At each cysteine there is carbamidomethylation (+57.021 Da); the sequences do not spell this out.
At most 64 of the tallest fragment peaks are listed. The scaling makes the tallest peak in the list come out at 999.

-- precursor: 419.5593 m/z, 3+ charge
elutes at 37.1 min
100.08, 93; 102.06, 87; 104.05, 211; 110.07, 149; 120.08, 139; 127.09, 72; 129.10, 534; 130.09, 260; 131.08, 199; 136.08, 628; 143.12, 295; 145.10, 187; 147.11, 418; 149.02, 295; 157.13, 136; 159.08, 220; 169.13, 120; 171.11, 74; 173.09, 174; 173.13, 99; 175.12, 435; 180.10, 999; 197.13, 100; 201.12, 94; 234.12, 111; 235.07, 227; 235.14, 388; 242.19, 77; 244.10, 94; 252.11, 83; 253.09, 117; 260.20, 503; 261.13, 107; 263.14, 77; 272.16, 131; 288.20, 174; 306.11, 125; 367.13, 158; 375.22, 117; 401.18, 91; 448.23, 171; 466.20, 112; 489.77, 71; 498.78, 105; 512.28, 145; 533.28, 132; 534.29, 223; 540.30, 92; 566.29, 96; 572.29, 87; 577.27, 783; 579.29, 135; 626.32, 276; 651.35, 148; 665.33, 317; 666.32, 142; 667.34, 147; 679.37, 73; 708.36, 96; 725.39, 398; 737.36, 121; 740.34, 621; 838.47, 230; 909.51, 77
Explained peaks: imm M 104.05, imm H 110.07, y1-18 129.10, y1-17 130.09, y1 147.11, b2-64 197.13, y2-18 242.19, y2 260.20, b2 261.13, internal SAI 272.16, internal M(ox)SA 306.11, internal NHD 367.13, y3 375.22, b4-18 401.18, internal VNHD 466.20, y9-18(2+) 489.77, y9(2+) 498.78, y4 512.28, y10-64(2+) 540.30, y10(2+) 572.29, y5 626.32, y6-17 708.36, y6 725.39, y7 838.47, y8 909.51
Best candidate: IM(ox)SAIVNHDLK 99%
PTMs: oxidation on M2
Molecular formula: C54H93N15O17S
Calculated mass: 1255.6595 Da
Intensity explained: 35%
Neutral mass: 1255.656 Da
Residues whose order the peaks leave open: none

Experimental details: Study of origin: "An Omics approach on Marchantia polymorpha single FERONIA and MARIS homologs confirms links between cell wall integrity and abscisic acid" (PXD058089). Species sampled: Marchantia polymorpha. The sample: run type: fraction series; material: thallus with rhizoids; pooled conditions: Tak-1, Tak-2, Mpfer-1, Mpmri-1; extract: strong cation exchange fractionation; fraction: SCX fraction 7. The proteins were cleaved with trypsin. These are HCD spectra acquired on Q Exactive Plus.